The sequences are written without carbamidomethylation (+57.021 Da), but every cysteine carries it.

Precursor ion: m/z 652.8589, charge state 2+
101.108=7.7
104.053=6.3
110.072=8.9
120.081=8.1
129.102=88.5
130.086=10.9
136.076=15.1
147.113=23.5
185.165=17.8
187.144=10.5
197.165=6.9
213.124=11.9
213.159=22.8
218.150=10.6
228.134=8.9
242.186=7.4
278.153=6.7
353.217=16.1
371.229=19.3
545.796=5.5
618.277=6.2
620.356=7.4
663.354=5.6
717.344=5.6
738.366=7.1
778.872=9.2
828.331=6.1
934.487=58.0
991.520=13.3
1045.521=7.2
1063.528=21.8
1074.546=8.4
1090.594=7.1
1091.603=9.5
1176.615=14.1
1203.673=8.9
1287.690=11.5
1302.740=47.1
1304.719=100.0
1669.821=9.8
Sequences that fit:
- KLEPVYEEVAK, confident
Intensity explained: 47%
Backbone bonds with an ion: 6 of 10
Protein match: Thioredoxin domain-containing protein (NEMVEDRAFT_v1g242699, A7S406)
Position in protein: 57-67
Neutral mass: 1303.703 Da
Assignments:
m/z 101.108: a1
m/z 129.102: y1-H2O
m/z 130.086: y1-NH3
m/z 136.076: immonium Y
m/z 147.113: y1
m/z 218.150: y2
m/z 242.186: b2
m/z 353.217: b3-H2O
m/z 371.229: b3
m/z 618.277: internal PVYEE
m/z 717.344: internal PVYEEV
m/z 738.366: y6
m/z 934.487: y8
m/z 1045.521: y9-H2O
m/z 1063.528: y9
m/z 1176.615: y10

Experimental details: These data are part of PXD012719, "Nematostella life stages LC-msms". The sample originates from Nematostella vectensis. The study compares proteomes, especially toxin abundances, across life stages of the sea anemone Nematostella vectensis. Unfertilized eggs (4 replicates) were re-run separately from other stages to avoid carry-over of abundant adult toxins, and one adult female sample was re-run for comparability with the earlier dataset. Digestion was done with trypsin. Instrument | Q Exactive. The peak lists were processed by MaxQuant, which moves fragments of known charge to their 1+ m/z.